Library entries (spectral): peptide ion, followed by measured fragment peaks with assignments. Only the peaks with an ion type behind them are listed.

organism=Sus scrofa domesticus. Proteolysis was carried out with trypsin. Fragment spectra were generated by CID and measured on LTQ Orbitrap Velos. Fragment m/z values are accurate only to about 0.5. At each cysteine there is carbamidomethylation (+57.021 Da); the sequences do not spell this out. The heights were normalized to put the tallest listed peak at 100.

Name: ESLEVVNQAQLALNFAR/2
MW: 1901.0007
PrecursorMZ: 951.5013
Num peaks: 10
441.36 22 b4-H2O+
620.45 39 y5+
691.43 80 y6+
881.55 14 b8-H2O+
970.55 18 b9+
1003.63 20 y9+
1131.81 37 y10+
1245.68 100 y11+
1282.71 14 b12+
1509.98 23 b14+
How sure: 90%

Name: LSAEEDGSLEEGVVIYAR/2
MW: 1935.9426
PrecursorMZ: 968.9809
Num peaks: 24
392.37 38 y3-NH3+
409.34 51 y3+
512.44 13 b5-H2O+
522.32 38 y4+
621.39 80 y5+
622.54 39 y5+ isotope
645.39 14 b6+
674.53 23 a7+
769.01 29 y14++
777.64 84 y7+
902.48 16 b9+
906.64 54 y8+
907.55 23 y8+ isotope
912.72 15 y17++
1035.57 100 y9+
1036.68 17 y9+ isotope
1142.70 17 b11-H2O+
1148.76 24 y10+
1149.87 20 y10+ isotope
1160.83 33 b11+
1298.86 16 b13-H2O+
1407.95 27 y13+
1536.92 14 y14+
1673.73 20 b16-H2O+
How sure: 99%

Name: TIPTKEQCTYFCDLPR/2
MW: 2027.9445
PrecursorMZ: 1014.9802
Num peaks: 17
385.31 12 y3+ or a4+
660.61 5 y5+
661.47 2 y5+ isotope
670.43 4 b6+
807.56 13 y6+
908.18 100 y14++
970.69 4 y7+
971.69 3 y7+ isotope
1071.68 3 y8+
1231.70 9 y9+
1232.56 4 y9+ isotope
1342.56 2 y10-NH3+
1359.66 9 y10+
1360.67 7 y10+ isotope
1488.79 6 y11+
1489.74 6 y11+ isotope
1644.77 5 b13+
How sure: 99%

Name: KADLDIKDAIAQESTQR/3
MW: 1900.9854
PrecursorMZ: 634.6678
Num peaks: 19
315.27 16 b3+
428.37 18 b4+
476.98 21 b9-H2O++
486.07 47 b9++
491.29 62 y4+
542.44 23 b10++
543.37 57 b5+
544.34 17 b5+ isotope
602.29 24 y5-H2O+
656.52 36 b6+
680.61 36 y12++
731.40 19 y6-NH3+
748.49 64 y6+
749.56 28 y6+ isotope
785.64 15 y14-H2O++
794.49 19 y14++
819.49 100 y7+
820.63 37 y7+ isotope
852.14 35 y15++
How sure: 99%

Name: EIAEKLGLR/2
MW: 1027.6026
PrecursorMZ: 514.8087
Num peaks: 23
175.20 17 y1+
215.10 23 a2+
243.15 6 b2+
288.22 7 y2+
293.98 11 y5++
296.19 11 b3-H2O+
345.32 88 y3+
349.44 9 y6-H2O++
393.91 44 y7++
425.33 6 b4-H2O+
443.46 7 b4+
450.65 14 y8++
458.39 100 y4+
459.32 13 y4+ isotope
586.54 62 y5+
587.51 16 y5+ isotope
666.54 24 b6-H2O+
667.51 11 b6-H2O+ isotope
684.51 6 b6+
715.55 29 y6+
716.60 9 y6+ isotope
786.65 55 y7+
787.62 17 y7+ isotope
How sure: 99%